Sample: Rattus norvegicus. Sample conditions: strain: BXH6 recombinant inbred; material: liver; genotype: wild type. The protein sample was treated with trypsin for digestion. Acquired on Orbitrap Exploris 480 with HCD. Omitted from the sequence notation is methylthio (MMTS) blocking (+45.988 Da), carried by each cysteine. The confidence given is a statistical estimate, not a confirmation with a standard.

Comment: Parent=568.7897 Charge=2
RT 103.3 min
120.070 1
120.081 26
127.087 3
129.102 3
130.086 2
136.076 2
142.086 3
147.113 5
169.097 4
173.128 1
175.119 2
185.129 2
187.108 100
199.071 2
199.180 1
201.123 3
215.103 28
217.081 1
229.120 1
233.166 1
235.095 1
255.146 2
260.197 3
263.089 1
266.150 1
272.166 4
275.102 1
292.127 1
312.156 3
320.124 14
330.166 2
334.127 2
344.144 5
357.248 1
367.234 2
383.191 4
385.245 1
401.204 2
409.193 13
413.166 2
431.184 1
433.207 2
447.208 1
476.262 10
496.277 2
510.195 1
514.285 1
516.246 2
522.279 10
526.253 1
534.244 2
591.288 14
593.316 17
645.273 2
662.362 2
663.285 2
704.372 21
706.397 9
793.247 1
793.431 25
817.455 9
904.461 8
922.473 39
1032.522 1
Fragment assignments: y_1 +K (147.113) | y_2 +L (260.197) | y_3 +C (409.193) | y_4 +L (522.279) | y_5 +A (593.316) | y_6 +L (706.397) | y_7 +S (793.431) | y_8 +E (922.473) | b_2 +DV (215.103) | b_3 +E (344.144) | y_1-H2O (129.102) | y_1-NH3 (130.086) | y_8-H2O (904.461) | b_4-H2O (413.166) | b_5-H2O (526.253) | a_2 (187.108) | SL-CO internal (173.128) | LA internal (185.129) | ES-H2O internal (199.071) | SL internal (201.123) | ES internal (217.081) | VE internal (229.120) | LC-CO internal (235.095) | LC internal (263.089) | ESL-H2O internal (312.156) | ESL internal (330.166) | ALC internal (334.127) | SLAL internal (385.245) | ESLA internal (401.204) | LALC internal (447.208)
Leading candidate: DVESLALCLK, probability 0.99
Modifications: only the fixed ones; Molecular formula: C48H85N11O16S2; Theoretical neutral mass: 1135.5617 Da; Precursor mass error: +2.8 ppm; Intensity explained: 67%; Bonds covered: 8 of 9; Protein match: Fatty-acid amide hydrolase 1 (Faah, P97612); Protein's organism: Rattus norvegicus; Stretches of unproven order: D1-V2